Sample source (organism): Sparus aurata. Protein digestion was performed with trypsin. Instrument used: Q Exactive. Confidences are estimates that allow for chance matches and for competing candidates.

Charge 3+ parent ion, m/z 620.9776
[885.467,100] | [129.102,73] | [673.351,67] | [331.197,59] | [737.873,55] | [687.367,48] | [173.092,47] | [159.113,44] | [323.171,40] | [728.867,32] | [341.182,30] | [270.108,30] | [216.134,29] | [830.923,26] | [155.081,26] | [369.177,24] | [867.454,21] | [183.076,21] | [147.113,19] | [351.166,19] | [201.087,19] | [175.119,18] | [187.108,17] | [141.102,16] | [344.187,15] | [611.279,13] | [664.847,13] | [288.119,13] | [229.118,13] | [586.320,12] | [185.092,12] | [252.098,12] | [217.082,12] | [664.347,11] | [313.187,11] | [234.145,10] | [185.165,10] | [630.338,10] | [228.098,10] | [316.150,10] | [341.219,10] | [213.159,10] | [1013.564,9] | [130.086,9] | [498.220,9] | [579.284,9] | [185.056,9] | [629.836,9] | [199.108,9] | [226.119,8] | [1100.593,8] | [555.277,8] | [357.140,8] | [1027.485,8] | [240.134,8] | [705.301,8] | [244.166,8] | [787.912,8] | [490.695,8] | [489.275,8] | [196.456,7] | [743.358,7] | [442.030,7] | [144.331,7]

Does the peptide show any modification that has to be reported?
No reportable modification.

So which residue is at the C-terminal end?
Lysine, i.e. K.

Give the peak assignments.
147.113: y1; 234.145: y2; 331.197: y3; 687.367: y7; 344.187: y7++; 885.467: y9; 1013.564: y10; 1100.593: y11; 586.320: y12++; 629.836: y13++; 673.351: y14++; 737.873: y15++; 830.923: y17++; 201.087: b2; 288.119: b3; 129.102: y1-H2O; 130.086: y1-NH3; 216.134: y2-H2O; 313.187: y3-H2O; 867.454: y9-H2O; 664.347: y14-H2O++; 728.867: y15-H2O++; 183.076: b2-H2O; 270.108: b3-H2O; 369.177: b4-H2O; 498.220: b5-H2O; 173.092: a2; 159.113: internal-SV-CO; 185.092: internal-PS; 187.108: internal-SV; 199.108: internal-PT; 217.082: internal-ES; 229.118: internal-VE; 316.150: internal-SVE; 555.277: internal-PTPTGT; 630.338: y13++ M+1; 664.847: y14-H2O++ M+1

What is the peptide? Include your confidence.
#1 EASVESSASKPTPTGTPSK 0.99

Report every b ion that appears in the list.
b2 and b3.

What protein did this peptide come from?
Inhibitor of Bruton tyrosine kinase (IBTK, A0A671WHP0), residues 1167 to 1185.

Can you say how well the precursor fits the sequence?
From the calculated m/z, 620.9777, an error of -0.2 ppm follows.

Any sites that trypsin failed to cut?
No site was missed.